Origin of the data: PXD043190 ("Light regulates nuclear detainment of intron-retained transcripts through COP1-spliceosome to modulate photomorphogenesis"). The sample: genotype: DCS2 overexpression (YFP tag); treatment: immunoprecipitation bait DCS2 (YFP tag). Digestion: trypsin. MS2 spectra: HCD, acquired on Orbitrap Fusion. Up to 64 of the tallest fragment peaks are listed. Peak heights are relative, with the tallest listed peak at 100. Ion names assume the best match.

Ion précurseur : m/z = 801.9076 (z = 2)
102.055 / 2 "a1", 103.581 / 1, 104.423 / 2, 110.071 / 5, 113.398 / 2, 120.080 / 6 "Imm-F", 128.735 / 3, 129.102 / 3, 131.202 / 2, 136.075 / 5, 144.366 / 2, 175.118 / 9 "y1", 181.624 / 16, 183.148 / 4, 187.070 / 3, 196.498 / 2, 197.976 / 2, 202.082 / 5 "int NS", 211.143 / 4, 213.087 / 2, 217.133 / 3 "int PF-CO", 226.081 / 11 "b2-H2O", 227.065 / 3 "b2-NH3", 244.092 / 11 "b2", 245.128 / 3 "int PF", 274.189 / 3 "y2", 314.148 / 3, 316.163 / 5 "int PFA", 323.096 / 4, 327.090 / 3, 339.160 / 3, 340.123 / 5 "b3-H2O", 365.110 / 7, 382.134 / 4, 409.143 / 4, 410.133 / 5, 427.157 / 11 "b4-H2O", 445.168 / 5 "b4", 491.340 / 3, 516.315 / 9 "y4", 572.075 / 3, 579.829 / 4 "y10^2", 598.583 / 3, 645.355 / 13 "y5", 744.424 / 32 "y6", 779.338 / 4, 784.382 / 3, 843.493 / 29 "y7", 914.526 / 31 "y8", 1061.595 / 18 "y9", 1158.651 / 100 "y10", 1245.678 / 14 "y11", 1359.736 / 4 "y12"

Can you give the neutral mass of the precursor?
That works out to 1601.801 Da: (m/z − 1.00728) × 2.

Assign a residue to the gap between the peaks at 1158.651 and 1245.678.
The peaks are 87.027 apart, matching serine (S) with residue mass 87.032.

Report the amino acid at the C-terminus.
R, arginine.

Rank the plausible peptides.
1. ENNSPFAVVEELVR (99%)

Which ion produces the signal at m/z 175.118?
m/z: 175.118 | Ion: y1 | Description: the last residue (R), charge 1+

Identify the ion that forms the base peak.
The peak at m/z 1158.651 belongs to y10, i.e. the last 10 residues (PFAVVEELVR), charge 1+.

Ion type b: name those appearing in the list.
b2 and b4.